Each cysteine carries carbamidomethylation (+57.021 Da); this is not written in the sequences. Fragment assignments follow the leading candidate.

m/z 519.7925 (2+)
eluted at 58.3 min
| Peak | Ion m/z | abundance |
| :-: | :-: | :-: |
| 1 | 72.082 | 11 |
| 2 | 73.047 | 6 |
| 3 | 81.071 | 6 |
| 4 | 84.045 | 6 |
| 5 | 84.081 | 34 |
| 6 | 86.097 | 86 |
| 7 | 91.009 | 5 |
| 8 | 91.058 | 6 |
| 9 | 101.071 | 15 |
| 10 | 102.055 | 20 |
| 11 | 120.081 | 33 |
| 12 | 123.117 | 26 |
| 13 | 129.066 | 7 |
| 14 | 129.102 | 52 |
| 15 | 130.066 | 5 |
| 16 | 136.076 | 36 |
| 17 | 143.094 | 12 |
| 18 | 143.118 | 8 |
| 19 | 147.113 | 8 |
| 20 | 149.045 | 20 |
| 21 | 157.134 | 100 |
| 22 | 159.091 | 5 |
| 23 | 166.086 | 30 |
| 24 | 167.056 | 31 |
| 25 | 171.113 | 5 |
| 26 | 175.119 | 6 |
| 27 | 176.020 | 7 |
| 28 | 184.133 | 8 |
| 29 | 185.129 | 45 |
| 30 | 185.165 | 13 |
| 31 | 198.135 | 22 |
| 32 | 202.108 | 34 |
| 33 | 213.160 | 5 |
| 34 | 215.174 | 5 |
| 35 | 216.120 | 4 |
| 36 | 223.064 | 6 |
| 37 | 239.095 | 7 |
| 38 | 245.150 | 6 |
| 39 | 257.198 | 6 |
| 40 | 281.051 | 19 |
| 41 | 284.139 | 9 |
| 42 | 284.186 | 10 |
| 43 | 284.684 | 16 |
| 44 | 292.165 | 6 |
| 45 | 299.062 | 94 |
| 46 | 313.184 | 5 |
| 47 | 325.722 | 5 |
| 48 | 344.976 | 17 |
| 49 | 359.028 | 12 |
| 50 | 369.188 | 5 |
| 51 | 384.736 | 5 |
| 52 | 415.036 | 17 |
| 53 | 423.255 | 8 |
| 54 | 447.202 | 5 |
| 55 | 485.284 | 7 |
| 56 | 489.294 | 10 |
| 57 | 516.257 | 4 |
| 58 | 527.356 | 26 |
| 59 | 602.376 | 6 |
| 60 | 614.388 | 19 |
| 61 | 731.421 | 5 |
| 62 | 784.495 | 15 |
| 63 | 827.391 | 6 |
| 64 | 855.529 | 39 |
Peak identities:
- y1, 166.086
- b2, 257.198
- imm. K-NH3, 84.081
- imm. L/I, 86.097
- imm. F, 120.081
- imm. Y, 136.076
- imm. W, 159.091
Peptide call: KKPWYGLF
Estimated confidence: 0.90
Mods: none | Formula: C54H75N11O10 | Calculated monoisotopic mass: 1037.5698 Da | Precursor error: +0.6 ppm | Intensity explained: 21% | Bonds covered: 2 of 7 | Taxon: Ectocarpus siliculosus | Measured neutral mass: 1037.570 Da
Looks chimeric with: AIAGISPGLIK, 2+, precursor 520.33. Ions: y1 147.113, b2 185.129, y5 527.356, y6 614.388, y8 784.495, y9 855.529

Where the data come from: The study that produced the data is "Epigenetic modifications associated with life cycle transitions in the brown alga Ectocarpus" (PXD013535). Species sampled: Ectocarpus siliculosus. Sample conditions: strain: Ec32; material: histones from isolated nuclei; extract: acid-extracted histones, SDS-PAGE gel band, protease digest. Enzymatic digestion was performed using trypsin. Precursors were fragmented using HCD; instrument: Q Exactive HF-X.